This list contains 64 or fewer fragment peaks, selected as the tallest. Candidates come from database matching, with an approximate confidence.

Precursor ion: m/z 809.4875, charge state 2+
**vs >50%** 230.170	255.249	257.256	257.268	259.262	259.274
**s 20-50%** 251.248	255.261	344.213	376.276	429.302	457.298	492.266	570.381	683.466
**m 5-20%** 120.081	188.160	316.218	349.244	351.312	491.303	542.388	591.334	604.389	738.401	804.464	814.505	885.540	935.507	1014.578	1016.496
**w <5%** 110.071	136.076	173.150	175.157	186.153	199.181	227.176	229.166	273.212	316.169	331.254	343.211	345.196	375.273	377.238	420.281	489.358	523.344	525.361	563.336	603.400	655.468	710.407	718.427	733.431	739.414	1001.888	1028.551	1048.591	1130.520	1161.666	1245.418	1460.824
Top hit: [TMT6plex]-NLLLMAEIDK[TMT6plex] (confidence 0.99)
Intensity explained: 37%; Protein's organism: Mytilus galloprovincialis; Order not fixed by the main ion series: none
Assignments:
230.170	intact tag
344.213	b1
457.298	b2
570.381	b3
376.276	y1
683.466	b4
429.302	a2
814.505	b5
316.218	a1
935.507	y6
542.388	a3
804.464	y5
604.389	y3
491.303	y2
885.540	b6
1014.578	b7
1048.591	y7
733.431	y4
1161.666	y8
655.468	a4
316.169	int(LMA)
Likely interfering peptide: [TMT6plex]-FDVFYDNIK[TMT6plex], charge 2, m/z 809.95; its peaks: y2 489.358, b2 492.266, b3 591.334, y3 603.400, y4 718.427, b4 738.401, b6 1016.496

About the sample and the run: Organism: Mytilus galloprovincialis. Recorded for this sample: material: oocytes; multiplexed conditions: seawater control, DMSO 1.5 M, ethylene glycol 1.5 M, each cryoprotectant with flash freezing or monitored slow freezing; fraction: 6. The peptides result from digestion with trypsin. The instrument used was LTQ Orbitrap Elite.